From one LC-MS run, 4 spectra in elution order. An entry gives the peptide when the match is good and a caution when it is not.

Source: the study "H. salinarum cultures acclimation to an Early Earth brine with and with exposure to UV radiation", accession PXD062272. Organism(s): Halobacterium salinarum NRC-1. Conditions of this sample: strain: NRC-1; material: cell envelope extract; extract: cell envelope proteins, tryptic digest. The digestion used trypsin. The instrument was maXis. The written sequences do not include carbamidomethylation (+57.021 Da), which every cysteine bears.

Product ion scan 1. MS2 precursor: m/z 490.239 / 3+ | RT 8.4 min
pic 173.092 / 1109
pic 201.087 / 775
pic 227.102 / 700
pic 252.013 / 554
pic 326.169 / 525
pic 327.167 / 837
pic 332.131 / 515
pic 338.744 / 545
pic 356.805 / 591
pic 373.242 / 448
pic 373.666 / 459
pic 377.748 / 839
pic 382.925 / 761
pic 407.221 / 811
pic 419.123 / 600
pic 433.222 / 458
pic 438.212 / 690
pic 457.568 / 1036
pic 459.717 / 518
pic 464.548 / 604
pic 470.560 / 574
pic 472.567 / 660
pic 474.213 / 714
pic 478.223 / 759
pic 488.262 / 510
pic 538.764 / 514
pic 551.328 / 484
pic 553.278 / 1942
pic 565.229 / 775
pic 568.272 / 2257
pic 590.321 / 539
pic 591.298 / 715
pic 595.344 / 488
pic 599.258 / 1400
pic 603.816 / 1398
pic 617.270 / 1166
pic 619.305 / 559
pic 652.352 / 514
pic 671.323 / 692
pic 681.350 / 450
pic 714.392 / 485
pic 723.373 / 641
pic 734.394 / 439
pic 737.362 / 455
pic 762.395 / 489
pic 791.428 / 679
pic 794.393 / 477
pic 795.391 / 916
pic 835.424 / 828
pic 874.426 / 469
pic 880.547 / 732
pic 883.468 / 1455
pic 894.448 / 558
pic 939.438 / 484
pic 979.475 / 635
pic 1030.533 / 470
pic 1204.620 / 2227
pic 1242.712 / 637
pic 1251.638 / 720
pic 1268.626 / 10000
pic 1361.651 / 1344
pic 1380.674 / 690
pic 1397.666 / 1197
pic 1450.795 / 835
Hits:
1. AESM[Oxidation]RPEVASTFK (prob. 80%)
Observed mass: 1467.695 Da
Annotated peaks:
pic 173.092 / 1109 <a2>
pic 201.087 / 775 <b2>
pic 227.102 / 700 <unknown>
pic 252.013 / 554 <unknown>
pic 326.169 / 525 <internal PEV>
pic 327.167 / 837 <unknown>
pic 332.131 / 515 <unknown>
pic 338.744 / 545 <unknown>
pic 356.805 / 591 <unknown>
pic 373.242 / 448 <unknown>
pic 373.666 / 459 <unknown>
pic 377.748 / 839 <unknown>
pic 382.925 / 761 <unknown>
pic 407.221 / 811 <unknown>
pic 419.123 / 600 <unknown>
pic 433.222 / 458 <unknown>
pic 438.212 / 690 <unknown>
pic 457.568 / 1036 <unknown>
pic 459.717 / 518 <unknown>
pic 464.548 / 604 <unknown>
pic 470.560 / 574 <unknown>
pic 472.567 / 660 <unknown>
pic 474.213 / 714 <unknown>
pic 478.223 / 759 <unknown>
pic 488.262 / 510 <unknown>
pic 538.764 / 514 <unknown>
pic 551.328 / 484 <unknown>
pic 553.278 / 1942 <unknown>
pic 565.229 / 775 <unknown>
pic 568.272 / 2257 <unknown>
pic 590.321 / 539 <unknown>
pic 591.298 / 715 <y10^2+>
pic 595.344 / 488 <unknown>
pic 599.258 / 1400 <unknown>
pic 603.816 / 1398 <unknown>
pic 617.270 / 1166 <unknown>
pic 619.305 / 559 <unknown>
pic 652.352 / 514 <unknown>
pic 671.323 / 692 <unknown>
pic 681.350 / 450 <unknown>
pic 714.392 / 485 <unknown>
pic 723.373 / 641 <unknown>
pic 734.394 / 439 <unknown>
pic 737.362 / 455 <unknown>
pic 762.395 / 489 <unknown>
pic 791.428 / 679 <unknown>
pic 794.393 / 477 <unknown>
pic 795.391 / 916 <unknown>
pic 835.424 / 828 <unknown>
pic 874.426 / 469 <unknown>
pic 880.547 / 732 <unknown>
pic 883.468 / 1455 <unknown>
pic 894.448 / 558 <unknown>
pic 939.438 / 484 <unknown>
pic 979.475 / 635 <unknown>
pic 1030.533 / 470 <unknown>
pic 1204.620 / 2227 <unknown>
pic 1242.712 / 637 <unknown>
pic 1251.638 / 720 <unknown>
pic 1268.626 / 10000 <y11>
pic 1361.651 / 1344 <unknown>
pic 1380.674 / 690 <y12-NH3>
pic 1397.666 / 1197 <y12>
pic 1450.795 / 835 <unknown>

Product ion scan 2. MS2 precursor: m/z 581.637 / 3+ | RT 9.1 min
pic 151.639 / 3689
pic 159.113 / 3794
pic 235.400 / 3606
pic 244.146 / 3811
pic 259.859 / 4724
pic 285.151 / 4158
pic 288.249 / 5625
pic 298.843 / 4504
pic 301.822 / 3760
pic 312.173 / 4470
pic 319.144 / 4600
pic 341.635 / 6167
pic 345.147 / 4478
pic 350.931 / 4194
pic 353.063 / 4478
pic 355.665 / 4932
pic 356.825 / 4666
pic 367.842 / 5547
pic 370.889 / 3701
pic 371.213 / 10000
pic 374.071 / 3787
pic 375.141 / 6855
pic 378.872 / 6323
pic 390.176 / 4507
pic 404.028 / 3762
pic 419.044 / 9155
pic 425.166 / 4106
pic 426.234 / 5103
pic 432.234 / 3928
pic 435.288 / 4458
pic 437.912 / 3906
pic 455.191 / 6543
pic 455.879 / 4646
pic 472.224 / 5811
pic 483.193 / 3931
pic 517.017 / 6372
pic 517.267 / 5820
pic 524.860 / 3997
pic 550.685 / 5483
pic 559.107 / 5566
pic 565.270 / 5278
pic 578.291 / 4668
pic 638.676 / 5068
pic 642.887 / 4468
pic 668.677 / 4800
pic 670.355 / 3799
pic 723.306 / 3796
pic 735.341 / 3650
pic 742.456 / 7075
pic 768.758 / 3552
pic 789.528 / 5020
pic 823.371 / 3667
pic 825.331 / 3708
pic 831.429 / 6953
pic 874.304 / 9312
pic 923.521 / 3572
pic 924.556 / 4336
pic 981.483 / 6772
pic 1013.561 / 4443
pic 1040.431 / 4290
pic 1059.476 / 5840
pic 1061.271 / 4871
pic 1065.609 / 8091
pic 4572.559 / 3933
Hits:
1. RGSITYHINRDWPK (prob. 60%)
Observed mass: 1741.889 Da
Annotated peaks: none

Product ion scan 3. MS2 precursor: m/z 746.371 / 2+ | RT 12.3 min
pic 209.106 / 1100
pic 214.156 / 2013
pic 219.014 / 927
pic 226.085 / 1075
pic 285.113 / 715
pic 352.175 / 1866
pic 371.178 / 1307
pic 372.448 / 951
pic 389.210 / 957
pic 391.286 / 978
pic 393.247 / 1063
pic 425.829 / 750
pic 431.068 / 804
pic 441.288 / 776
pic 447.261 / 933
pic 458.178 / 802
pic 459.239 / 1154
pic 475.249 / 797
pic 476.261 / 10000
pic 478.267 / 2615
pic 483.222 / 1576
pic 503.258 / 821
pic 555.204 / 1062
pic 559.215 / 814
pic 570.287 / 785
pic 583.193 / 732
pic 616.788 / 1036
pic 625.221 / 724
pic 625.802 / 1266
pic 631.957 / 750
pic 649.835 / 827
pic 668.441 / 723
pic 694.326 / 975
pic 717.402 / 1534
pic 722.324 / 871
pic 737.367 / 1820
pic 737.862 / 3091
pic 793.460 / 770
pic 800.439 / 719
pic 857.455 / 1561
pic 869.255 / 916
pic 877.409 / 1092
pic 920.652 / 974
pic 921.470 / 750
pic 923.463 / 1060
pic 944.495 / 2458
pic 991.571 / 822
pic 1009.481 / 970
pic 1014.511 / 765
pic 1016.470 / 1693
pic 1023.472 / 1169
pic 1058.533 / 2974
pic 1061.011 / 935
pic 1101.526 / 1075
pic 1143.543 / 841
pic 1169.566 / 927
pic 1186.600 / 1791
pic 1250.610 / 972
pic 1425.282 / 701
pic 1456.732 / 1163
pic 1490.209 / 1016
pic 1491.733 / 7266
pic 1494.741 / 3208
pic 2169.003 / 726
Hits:
1. QIQNSGM[Oxidation]QIPGFR (prob. 90%)
Bonds covered: 4 of 12
Source protein: Protein translocase subunit SecY (secY, Q9HPB1)
Observed mass: 1490.727 Da
Stretches of unproven order: Q1-I2, Q3-S5, G6-M7, Q8-I9, P10-R13
Annotated peaks:
pic 209.106 / 1100 <unknown>
pic 214.156 / 2013 <a2>
pic 219.014 / 927 <unknown>
pic 226.085 / 1075 <unknown>
pic 285.113 / 715 <unknown>
pic 352.175 / 1866 <unknown>
pic 371.178 / 1307 <unknown>
pic 372.448 / 951 <unknown>
pic 389.210 / 957 <unknown>
pic 391.286 / 978 <unknown>
pic 393.247 / 1063 <unknown>
pic 425.829 / 750 <unknown>
pic 431.068 / 804 <unknown>
pic 441.288 / 776 <unknown>
pic 447.261 / 933 <unknown>
pic 458.178 / 802 <unknown>
pic 459.239 / 1154 <y4-NH3>
pic 475.249 / 797 <unknown>
pic 476.261 / 10000 <y4>
pic 478.267 / 2615 <unknown>
pic 483.222 / 1576 <unknown>
pic 503.258 / 821 <unknown>
pic 555.204 / 1062 <unknown>
pic 559.215 / 814 <unknown>
pic 570.287 / 785 <unknown>
pic 583.193 / 732 <unknown>
pic 616.788 / 1036 <y11-H2O^2+>
pic 625.221 / 724 <unknown>
pic 625.802 / 1266 <y11^2+>
pic 631.957 / 750 <unknown>
pic 649.835 / 827 <unknown>
pic 668.441 / 723 <unknown>
pic 694.326 / 975 <unknown>
pic 717.402 / 1534 <y6>
pic 722.324 / 871 <unknown>
pic 737.367 / 1820 <precursor-H2O^2+>
pic 737.862 / 3091 <precursor-NH3^2+>
pic 793.460 / 770 <unknown>
pic 800.439 / 719 <y7-CH4SO>
pic 857.455 / 1561 <unknown>
pic 869.255 / 916 <unknown>
pic 877.409 / 1092 <unknown>
pic 920.652 / 974 <unknown>
pic 921.470 / 750 <y8>
pic 923.463 / 1060 <unknown>
pic 944.495 / 2458 <y9-CH4SO>
pic 991.571 / 822 <unknown>
pic 1009.481 / 970 <unknown>
pic 1014.511 / 765 <unknown>
pic 1016.470 / 1693 <b9>
pic 1023.472 / 1169 <unknown>
pic 1058.533 / 2974 <y10-CH4SO>
pic 1061.011 / 935 <unknown>
pic 1101.526 / 1075 <unknown>
pic 1143.543 / 841 <unknown>
pic 1169.566 / 927 <unknown>
pic 1186.600 / 1791 <y11-CH4SO>
pic 1250.610 / 972 <y11>
pic 1425.282 / 701 <unknown>
pic 1456.732 / 1163 <unknown>
pic 1490.209 / 1016 <unknown>
pic 1491.733 / 7266 <precursor>
pic 1494.741 / 3208 <unknown>
pic 2169.003 / 726 <unknown>

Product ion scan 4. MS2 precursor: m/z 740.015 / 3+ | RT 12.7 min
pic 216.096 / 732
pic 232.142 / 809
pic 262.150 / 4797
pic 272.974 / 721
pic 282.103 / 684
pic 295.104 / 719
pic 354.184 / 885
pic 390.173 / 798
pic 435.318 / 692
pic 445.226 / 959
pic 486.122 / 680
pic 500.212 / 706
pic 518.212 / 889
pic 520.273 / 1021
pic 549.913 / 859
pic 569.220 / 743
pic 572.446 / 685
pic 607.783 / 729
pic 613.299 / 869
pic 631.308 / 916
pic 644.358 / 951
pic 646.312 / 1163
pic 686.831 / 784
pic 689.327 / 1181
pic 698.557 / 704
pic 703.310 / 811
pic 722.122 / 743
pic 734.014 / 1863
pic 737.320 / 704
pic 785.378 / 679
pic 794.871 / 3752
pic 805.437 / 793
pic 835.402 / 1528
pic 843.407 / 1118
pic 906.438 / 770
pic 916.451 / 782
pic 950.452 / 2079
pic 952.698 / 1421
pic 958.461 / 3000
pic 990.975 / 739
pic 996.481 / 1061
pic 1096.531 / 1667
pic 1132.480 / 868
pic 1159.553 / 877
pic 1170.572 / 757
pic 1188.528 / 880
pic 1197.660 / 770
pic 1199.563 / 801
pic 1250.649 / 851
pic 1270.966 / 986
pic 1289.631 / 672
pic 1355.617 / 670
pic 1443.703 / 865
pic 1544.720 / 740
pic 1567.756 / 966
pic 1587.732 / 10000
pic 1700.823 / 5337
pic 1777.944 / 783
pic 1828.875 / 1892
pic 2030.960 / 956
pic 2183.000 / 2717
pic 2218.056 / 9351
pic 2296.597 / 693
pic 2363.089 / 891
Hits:
1. GGSTSQIGSAFETRPYTTDSR (prob. 90%)
Bonds covered: 9 of 20
Source protein: Uncharacterized protein (VNG_1934H, Q9HNV1)
Observed mass: 2217.023 Da
Stretches of unproven order: G1-T4, G8-S9, T13-D19, S20-R21
Annotated peaks:
pic 216.096 / 732 <internal GSA>
pic 232.142 / 809 <unknown>
pic 262.150 / 4797 <y2>
pic 272.974 / 721 <unknown>
pic 282.103 / 684 <unknown>
pic 295.104 / 719 <unknown>
pic 354.184 / 885 <unknown>
pic 390.173 / 798 <unknown>
pic 435.318 / 692 <unknown>
pic 445.226 / 959 <unknown>
pic 486.122 / 680 <unknown>
pic 500.212 / 706 <b6-H2O>
pic 518.212 / 889 <b6>
pic 520.273 / 1021 <unknown>
pic 549.913 / 859 <unknown>
pic 569.220 / 743 <unknown>
pic 572.446 / 685 <unknown>
pic 607.783 / 729 <unknown>
pic 613.299 / 869 <y10^2+>
pic 631.308 / 916 <b7>
pic 644.358 / 951 <unknown>
pic 646.312 / 1163 <unknown>
pic 686.831 / 784 <y11^2+>
pic 689.327 / 1181 <unknown>
pic 698.557 / 704 <unknown>
pic 703.310 / 811 <unknown>
pic 722.122 / 743 <unknown>
pic 734.014 / 1863 <precursor-H2O^3+>
pic 737.320 / 704 <unknown>
pic 785.378 / 679 <y14-H2O^2+>
pic 794.871 / 3752 <unknown>
pic 805.437 / 793 <unknown>
pic 835.402 / 1528 <unknown>
pic 843.407 / 1118 <unknown>
pic 906.438 / 770 <y16-NH3^2+>
pic 916.451 / 782 <unknown>
pic 950.452 / 2079 <unknown>
pic 952.698 / 1421 <unknown>
pic 958.461 / 3000 <y17^2+>
pic 990.975 / 739 <unknown>
pic 996.481 / 1061 <unknown>
pic 1096.531 / 1667 <y9>
pic 1132.480 / 868 <unknown>
pic 1159.553 / 877 <unknown>
pic 1170.572 / 757 <unknown>
pic 1188.528 / 880 <unknown>
pic 1197.660 / 770 <unknown>
pic 1199.563 / 801 <unknown>
pic 1250.649 / 851 <unknown>
pic 1270.966 / 986 <unknown>
pic 1289.631 / 672 <unknown>
pic 1355.617 / 670 <y11-NH3>
pic 1443.703 / 865 <y12>
pic 1544.720 / 740 <unknown>
pic 1567.756 / 966 <unknown>
pic 1587.732 / 10000 <y14>
pic 1700.823 / 5337 <y15>
pic 1777.944 / 783 <unknown>
pic 1828.875 / 1892 <y16>
pic 2030.960 / 956 <unknown>
pic 2183.000 / 2717 <unknown>
pic 2218.056 / 9351 <unknown>
pic 2296.597 / 693 <unknown>
pic 2363.089 / 891 <unknown>